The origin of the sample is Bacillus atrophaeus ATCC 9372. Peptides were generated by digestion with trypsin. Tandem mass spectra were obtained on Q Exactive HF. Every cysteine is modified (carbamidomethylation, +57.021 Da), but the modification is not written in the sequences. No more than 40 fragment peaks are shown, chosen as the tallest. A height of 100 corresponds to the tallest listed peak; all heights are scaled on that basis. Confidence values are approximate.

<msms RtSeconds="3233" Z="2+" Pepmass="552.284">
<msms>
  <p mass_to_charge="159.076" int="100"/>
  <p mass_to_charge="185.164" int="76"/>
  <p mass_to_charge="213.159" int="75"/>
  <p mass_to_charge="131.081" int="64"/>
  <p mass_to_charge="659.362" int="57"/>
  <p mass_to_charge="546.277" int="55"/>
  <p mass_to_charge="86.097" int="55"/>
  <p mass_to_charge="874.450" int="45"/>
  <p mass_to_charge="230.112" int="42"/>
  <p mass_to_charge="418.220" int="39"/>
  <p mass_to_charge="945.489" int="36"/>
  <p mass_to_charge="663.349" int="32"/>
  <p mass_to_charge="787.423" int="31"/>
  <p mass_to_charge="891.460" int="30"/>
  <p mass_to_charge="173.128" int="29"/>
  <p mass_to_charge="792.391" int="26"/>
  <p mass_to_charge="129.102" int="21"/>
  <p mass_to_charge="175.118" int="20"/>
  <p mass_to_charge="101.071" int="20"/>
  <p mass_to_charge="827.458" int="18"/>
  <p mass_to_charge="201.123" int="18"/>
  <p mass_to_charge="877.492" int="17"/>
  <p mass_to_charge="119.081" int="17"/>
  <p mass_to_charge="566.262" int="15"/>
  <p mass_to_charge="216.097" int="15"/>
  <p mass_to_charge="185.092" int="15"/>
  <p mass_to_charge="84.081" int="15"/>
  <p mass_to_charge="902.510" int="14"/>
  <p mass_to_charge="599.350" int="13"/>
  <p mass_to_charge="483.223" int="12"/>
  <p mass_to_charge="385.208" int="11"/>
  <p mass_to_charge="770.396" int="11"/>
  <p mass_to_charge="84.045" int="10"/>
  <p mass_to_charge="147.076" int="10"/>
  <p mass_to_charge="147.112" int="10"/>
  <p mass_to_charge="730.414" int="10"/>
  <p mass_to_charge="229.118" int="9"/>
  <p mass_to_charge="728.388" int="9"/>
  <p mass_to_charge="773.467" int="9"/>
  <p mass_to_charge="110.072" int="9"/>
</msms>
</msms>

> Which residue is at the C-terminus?
Arginine (R)

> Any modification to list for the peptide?
Modifications to report: none.

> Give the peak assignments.
b(2) (159.076) | a(2) (131.081) | y(5) (659.362) | y(4) (546.277) | immonium L/I (86.097) | y(7) (874.450) | b(3) (230.112) | y(3) (418.220) | y(8) (945.489) | y(6) (787.423) | y(1) (175.118) | immonium Q (101.071) | int SQ (216.097) | y(6)-NH3 (770.396) | immonium Q-NH3 (84.045)

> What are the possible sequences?
SAASQIQGWR (0.99)

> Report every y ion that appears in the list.
y1, y3, y4, y5, y6, y7 and y8.

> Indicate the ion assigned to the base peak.
The peak at m/z 159.076 is assigned to b(2), which represents the first 2 residues (SA), charge 1+.

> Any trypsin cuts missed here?
Zero missed sites.